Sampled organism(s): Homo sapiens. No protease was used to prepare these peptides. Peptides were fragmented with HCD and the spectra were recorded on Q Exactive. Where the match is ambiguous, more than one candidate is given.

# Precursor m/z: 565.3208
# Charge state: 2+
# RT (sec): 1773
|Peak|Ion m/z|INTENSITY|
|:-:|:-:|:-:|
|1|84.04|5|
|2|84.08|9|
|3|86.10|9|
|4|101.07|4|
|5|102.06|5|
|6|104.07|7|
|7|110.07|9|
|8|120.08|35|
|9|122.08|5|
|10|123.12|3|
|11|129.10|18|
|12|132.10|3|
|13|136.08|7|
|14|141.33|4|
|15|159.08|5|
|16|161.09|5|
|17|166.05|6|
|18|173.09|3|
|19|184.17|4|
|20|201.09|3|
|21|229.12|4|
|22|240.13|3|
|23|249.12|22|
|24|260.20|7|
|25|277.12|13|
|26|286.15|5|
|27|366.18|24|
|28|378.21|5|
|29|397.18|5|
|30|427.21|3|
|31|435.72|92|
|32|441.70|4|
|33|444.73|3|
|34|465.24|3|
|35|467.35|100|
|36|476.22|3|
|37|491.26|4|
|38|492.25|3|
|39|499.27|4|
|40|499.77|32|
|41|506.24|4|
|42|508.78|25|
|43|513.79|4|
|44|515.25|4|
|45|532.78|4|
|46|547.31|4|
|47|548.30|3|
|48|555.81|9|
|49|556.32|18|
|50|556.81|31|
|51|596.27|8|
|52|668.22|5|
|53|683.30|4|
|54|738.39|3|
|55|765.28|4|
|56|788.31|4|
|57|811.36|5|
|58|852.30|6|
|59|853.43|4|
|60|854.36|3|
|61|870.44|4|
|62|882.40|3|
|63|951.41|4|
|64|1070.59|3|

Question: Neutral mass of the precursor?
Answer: Multiplying (m/z − 1.00728) by 2 gives a neutral mass of 1128.627 Da.

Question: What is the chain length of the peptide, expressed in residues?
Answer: 9 residues long.

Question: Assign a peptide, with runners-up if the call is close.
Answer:
#1 RERLAEDKL: 0.85
#2 something else: 0.15

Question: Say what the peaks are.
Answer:
| m/z | ion |
|---|---|
| 84.04 | Imm-E-H2O |
| 84.08 | Imm-K-NH3 |
| 86.10 | Imm-L/I |
| 102.06 | Imm-E |
| 132.10 | y1 |
| 260.20 | y2 |
| 286.15 | b2 |
| 378.21 | b6++ |
| 427.21 | b7-NH3++ |
| 435.72 | b7++ |
| 491.26 | b8-NH3++ |
| 499.77 | b8++ |
| 556.32 | precursor-H2O++ |
| 556.81 | precursor-NH3++ |
| 738.39 | b6-NH3 |
| 870.44 | b7 |

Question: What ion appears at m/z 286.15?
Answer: The ion b2 gives the peak at m/z 286.15; it corresponds to the first 2 residues (RE), charge 1+.

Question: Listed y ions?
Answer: y1 and y2.

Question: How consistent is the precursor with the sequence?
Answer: Computed m/z 565.3198, giving +1.7 ppm error.